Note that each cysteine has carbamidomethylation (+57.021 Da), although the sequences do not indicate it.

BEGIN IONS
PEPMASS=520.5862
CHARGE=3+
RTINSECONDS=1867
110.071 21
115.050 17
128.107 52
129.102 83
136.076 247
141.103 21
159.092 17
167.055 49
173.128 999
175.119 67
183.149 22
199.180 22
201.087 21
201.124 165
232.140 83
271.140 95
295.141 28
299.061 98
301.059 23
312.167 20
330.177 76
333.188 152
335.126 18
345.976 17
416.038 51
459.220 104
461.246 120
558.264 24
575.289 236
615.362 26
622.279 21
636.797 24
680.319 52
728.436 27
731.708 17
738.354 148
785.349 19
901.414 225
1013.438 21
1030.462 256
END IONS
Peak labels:
- imm Y, 136.076
- a2, 173.128
- y1, 175.119
- b2, 201.124
- y2, 232.140
- internal SK[+114.0429]-H2O, 312.167
- internal SK[+114.0429], 330.177
- y3, 333.188
- internal SK[+114.0429]E, 459.220
- y4, 461.246
- y5-NH3, 558.264
- y5, 575.289
- internal SK[+114.0429]EY, 622.279
- y9++, 636.797
- y10++, 680.319
- y6, 738.354
- y7, 901.414
- y8-NH3, 1013.438
- y8, 1030.462
Top hit: SISK[+114.0429]EYYNQTGR [confident]
Calculated mass: 1558.7376 Da | Mass error: -0.5 ppm | Explained intensity: 80% | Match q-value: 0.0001 | From protein: Actin-related protein 10 (Actr10, Q9QZB7) | Order not shown by the fragments: S1-I2

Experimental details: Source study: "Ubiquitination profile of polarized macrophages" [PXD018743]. Organism: Mus musculus. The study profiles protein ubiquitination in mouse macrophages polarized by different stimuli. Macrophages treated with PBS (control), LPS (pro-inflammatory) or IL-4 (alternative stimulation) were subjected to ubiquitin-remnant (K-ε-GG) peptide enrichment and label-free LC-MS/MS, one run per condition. Urea lysis, DTT reduction, iodoacetamide alkylation, trypsin digestion, C18 desalting, K-ε-GG antibody enrichment (PTMScan); nanoLC on 30 cm C18 column, Q Exactive Plus data-dependent top 10, positive mode. The sample: material: macrophages; treatment: interleukin-4; extract: K-ε-GG ubiquitin remnant peptide enrichment. Digestion was done with trypsin. Fragmentation used: HCD.